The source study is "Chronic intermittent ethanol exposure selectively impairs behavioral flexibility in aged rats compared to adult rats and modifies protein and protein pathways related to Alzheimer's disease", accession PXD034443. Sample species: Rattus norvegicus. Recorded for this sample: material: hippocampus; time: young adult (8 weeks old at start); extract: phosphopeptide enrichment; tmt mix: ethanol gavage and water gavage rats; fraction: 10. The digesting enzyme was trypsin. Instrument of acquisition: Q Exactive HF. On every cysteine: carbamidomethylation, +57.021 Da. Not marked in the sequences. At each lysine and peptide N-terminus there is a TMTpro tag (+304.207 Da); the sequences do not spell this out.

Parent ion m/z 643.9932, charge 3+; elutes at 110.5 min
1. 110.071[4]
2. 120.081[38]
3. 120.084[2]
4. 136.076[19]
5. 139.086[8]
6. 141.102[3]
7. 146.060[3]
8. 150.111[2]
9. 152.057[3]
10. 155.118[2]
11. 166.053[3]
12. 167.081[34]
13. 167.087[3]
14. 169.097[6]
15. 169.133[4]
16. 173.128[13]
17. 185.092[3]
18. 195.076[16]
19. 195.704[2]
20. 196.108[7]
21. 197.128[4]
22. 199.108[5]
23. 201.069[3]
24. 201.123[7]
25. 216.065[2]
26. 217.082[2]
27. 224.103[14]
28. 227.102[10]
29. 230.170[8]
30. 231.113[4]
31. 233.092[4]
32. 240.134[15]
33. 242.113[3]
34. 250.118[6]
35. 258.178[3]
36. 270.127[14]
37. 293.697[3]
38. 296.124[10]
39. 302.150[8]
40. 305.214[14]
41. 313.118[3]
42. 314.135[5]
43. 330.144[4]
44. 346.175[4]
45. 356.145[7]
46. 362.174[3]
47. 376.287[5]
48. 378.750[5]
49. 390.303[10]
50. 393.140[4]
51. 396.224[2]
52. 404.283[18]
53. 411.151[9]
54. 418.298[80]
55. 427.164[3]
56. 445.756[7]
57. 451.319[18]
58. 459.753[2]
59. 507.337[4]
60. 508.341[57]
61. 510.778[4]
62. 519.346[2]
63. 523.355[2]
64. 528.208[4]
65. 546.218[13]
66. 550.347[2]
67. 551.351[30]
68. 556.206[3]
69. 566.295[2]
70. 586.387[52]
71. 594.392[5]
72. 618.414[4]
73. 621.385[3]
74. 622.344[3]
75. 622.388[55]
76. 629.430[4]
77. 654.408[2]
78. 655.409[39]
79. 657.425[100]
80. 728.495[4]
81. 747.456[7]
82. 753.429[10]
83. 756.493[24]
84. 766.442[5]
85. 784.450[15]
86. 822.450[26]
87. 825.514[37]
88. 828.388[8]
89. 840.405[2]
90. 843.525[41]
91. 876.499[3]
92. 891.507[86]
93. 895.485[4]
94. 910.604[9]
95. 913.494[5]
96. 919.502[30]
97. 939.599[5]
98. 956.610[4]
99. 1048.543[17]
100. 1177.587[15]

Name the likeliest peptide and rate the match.
VFAMS[Phospho]PEEFGK [99%]

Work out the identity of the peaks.
mz,ion
120.08,immonium F
305.21,tag ion
356.15,PEE internal
376.29,a1
404.28,b1
451.32,y1
508.34,y2
523.36,a2
551.35,b2
594.39,a3
622.39,b3
655.41,y3
753.43,b4
766.44,y4-H2O
784.45,y4
822.45,b5-H3PO4
895.49,y5-H2O
913.49,y5
919.50,b6-H3PO4
1048.54,b7-H3PO4
1177.59,b8-H3PO4

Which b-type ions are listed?
b1, b2, b3 and b4.

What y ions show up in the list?
y1, y2, y3, y4 and y5.

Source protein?
Dematin actin binding protein (Dmtn, A0A8I6AT61), residues 379 to 389.